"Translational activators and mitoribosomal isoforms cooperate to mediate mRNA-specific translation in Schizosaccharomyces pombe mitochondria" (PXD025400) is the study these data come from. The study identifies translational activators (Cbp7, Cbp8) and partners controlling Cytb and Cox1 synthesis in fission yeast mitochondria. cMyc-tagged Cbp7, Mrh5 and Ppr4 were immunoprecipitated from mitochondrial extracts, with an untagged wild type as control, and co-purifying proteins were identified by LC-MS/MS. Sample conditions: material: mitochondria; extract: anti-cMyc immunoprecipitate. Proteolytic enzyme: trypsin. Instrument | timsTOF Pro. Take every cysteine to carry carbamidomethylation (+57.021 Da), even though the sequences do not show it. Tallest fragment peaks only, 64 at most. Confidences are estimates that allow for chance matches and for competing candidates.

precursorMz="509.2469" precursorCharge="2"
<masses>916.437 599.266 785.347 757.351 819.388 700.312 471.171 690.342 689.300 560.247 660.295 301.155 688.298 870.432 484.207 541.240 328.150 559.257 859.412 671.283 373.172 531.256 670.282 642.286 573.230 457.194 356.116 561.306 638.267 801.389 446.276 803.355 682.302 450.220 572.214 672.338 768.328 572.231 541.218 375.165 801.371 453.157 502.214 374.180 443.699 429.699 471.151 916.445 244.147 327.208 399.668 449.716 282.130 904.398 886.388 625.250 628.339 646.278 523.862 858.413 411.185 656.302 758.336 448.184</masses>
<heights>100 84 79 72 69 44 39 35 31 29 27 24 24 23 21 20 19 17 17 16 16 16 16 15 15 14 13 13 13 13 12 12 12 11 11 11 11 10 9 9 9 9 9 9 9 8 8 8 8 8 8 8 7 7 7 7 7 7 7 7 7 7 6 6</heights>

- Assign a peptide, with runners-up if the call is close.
  TPEEDKWL
Confidence: 99%

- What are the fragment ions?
  b_3+ = 328.150, internal EDK = 373.172, b_7++ = 443.699, y_3+ = 446.276, y_7-H2O++ = 449.716, y_7-NH3++ = 450.220, b_4+ = 457.194, internal PEED = 471.171, internal EEDK = 502.214, y_4+ = 561.306, b_5+ = 572.214, internal PEEDK = 599.266, y_5-H2O+ = 672.338, b_6-H2O+ = 682.302, y_5+ = 690.342, b_6+ = 700.312, internal PEEDKW = 785.347, y_6-H2O+ = 801.371, y_6+ = 819.388, b_7+ = 886.388, y_7+ = 916.437

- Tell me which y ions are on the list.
  y3, y4, y5, y6 and y7.

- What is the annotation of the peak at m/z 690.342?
  m/z 690.342, ion y_5+, the last 5 residues (EDKWL), charge 1+.

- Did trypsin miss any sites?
  1 missed, following K6.